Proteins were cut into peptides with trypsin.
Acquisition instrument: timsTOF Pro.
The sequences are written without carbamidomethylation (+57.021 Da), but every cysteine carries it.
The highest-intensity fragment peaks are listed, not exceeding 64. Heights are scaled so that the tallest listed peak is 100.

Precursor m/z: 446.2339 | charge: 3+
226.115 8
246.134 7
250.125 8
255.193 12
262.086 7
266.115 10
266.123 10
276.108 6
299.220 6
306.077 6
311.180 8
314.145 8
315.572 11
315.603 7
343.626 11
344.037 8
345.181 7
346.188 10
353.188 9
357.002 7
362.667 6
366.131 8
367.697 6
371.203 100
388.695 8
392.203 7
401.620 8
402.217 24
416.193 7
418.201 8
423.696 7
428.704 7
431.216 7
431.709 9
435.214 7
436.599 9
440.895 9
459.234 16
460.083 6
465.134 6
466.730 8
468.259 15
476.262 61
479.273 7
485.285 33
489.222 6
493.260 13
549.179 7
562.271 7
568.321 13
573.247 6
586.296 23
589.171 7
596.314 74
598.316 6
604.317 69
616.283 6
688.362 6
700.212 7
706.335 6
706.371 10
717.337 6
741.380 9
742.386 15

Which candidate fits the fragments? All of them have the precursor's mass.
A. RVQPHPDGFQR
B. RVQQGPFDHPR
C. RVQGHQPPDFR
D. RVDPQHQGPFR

(D)

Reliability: 99%
Matched peaks: 476.262 -> y(4), 604.317 -> y(5), 741.380 -> y(6), 435.214 -> y(7)++, 371.203 -> b(3), 468.259 -> b(4), 596.314 -> b(5), 431.216 -> b(7)++, 402.217 -> y(3)-NH3, 459.234 -> y(4)-NH3, 353.188 -> b(3)-H2O, 226.115 -> b(4)-NH3++, 568.321 -> a(5), 266.123 -> int(QH)